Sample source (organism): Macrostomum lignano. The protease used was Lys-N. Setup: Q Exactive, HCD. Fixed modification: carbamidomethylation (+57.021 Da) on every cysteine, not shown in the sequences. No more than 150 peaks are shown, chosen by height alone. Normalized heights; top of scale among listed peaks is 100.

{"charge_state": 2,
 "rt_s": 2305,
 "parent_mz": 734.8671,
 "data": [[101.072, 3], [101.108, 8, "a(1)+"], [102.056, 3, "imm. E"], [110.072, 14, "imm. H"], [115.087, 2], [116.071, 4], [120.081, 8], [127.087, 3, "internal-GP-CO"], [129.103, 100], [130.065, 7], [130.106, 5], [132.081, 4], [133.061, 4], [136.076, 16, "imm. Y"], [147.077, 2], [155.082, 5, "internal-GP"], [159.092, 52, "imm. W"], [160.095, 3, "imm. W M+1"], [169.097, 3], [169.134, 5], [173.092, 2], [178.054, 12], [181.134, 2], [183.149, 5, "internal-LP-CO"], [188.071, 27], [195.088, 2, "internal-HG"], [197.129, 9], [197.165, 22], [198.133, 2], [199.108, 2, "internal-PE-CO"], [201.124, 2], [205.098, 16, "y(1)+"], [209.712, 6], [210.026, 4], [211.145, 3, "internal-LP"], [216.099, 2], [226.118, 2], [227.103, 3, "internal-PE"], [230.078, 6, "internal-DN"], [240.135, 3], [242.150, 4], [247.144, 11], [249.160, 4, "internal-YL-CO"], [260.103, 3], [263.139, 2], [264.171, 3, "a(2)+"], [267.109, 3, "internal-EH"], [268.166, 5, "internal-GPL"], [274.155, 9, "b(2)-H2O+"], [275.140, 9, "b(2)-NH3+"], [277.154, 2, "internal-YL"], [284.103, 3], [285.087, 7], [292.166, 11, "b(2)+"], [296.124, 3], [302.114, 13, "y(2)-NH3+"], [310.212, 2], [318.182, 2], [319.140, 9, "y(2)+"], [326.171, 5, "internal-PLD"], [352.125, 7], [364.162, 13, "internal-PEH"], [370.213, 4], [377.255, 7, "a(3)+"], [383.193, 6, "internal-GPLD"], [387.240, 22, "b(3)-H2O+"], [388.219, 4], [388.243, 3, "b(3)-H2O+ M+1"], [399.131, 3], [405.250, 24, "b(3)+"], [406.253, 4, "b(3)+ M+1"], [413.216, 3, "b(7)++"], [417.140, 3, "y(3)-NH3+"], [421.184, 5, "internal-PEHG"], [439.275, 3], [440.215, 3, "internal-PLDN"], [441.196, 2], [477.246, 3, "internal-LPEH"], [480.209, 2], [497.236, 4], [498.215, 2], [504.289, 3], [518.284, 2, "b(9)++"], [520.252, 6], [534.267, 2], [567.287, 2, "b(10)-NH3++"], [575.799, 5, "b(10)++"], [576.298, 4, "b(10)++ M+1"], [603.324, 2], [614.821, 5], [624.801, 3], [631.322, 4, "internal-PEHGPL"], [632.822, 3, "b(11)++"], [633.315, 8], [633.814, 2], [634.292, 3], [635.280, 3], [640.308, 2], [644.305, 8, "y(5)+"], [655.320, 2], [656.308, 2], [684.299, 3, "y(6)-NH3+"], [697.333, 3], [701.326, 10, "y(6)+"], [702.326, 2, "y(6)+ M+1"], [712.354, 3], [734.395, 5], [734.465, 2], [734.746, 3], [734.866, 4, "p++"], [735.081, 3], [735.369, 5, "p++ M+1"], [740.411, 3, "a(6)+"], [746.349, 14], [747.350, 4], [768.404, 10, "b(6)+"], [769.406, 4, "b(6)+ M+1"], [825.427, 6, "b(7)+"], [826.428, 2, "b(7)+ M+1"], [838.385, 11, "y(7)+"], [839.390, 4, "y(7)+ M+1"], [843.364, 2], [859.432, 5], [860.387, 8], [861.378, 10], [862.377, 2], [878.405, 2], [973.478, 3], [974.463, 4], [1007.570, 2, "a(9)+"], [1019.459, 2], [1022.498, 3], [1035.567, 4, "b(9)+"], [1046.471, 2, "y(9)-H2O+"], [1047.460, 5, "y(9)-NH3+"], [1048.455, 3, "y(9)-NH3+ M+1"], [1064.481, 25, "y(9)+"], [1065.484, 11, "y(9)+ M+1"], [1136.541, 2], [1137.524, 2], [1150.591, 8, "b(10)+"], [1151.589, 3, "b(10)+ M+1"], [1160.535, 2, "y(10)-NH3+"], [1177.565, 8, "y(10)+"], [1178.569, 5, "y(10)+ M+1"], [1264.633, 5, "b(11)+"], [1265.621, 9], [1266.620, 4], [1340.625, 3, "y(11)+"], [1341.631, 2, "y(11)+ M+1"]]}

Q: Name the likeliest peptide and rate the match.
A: KYLPEHGPLDNW (0.99)

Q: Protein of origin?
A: P-type phospholipid transporter (A0A1I8JBR7), residues 1283 to 1294; the same sequence is also encoded elsewhere (other genes: 9).

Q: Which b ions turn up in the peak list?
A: b2, b3, b6, b7, b9, b10 and b11.

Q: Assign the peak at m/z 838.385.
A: At m/z 838.385: y(7)+, corresponding to the last 7 residues (HGPLDNW), charge 1+.